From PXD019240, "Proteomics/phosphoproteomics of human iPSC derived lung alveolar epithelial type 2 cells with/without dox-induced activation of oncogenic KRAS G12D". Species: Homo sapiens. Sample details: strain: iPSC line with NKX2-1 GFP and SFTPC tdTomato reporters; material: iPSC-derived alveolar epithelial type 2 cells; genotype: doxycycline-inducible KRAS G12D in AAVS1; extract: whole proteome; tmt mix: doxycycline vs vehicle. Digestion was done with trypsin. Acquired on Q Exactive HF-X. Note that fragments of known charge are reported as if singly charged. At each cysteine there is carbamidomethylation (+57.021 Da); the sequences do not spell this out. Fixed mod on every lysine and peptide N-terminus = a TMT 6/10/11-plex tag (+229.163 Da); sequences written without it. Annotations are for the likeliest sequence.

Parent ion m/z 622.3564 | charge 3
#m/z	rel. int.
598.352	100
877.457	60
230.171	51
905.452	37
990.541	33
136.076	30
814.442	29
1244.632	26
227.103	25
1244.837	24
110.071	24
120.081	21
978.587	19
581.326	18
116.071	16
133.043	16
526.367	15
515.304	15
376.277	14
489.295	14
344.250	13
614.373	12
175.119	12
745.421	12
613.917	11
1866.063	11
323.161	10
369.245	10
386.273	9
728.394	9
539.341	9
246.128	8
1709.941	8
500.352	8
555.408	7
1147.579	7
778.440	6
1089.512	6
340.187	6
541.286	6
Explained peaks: 230.171 = whole tag; 136.076 = Imm-Y; 120.081 = Imm-F; 376.277 = y1+; 489.295 = b4++; 539.341 = y2+
ID: KFQDWYYK
Probability: 90%
Next best: nothing close
Mods: only the fixed ones; Theoretical neutral mass: 1864.0492 Da; Precursor error: -1.0 ppm; Share of listed intensity explained: 18%; Bond coverage: 3 of 7; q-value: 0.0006; Protein's organism: Homo sapiens